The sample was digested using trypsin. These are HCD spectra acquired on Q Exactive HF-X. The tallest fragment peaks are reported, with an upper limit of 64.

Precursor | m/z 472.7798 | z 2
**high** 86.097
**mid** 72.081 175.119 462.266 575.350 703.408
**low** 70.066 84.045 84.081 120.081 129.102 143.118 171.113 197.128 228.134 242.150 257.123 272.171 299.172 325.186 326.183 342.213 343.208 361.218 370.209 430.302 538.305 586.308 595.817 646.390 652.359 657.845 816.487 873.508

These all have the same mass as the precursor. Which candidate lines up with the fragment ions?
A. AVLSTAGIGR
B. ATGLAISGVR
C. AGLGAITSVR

Candidate C: AGLGAITSVR. b and y ions matched to peaks: 3 for A, 2 for B and 11 for C.

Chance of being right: 99%
Fragment assignments: V immonium at 72.081; L/I immonium at 86.097; internal GL-CO at 143.118; internal GL at 171.113; y1 at 175.119; internal GLG at 228.134; b3 at 242.150; b4 at 299.172; a5 at 342.213; y3-H2O at 343.208; y3 at 361.218; b5 at 370.209; y4 at 462.266; y5 at 575.350; y6 at 646.390; y7 at 703.408; y8 at 816.487; y9 at 873.508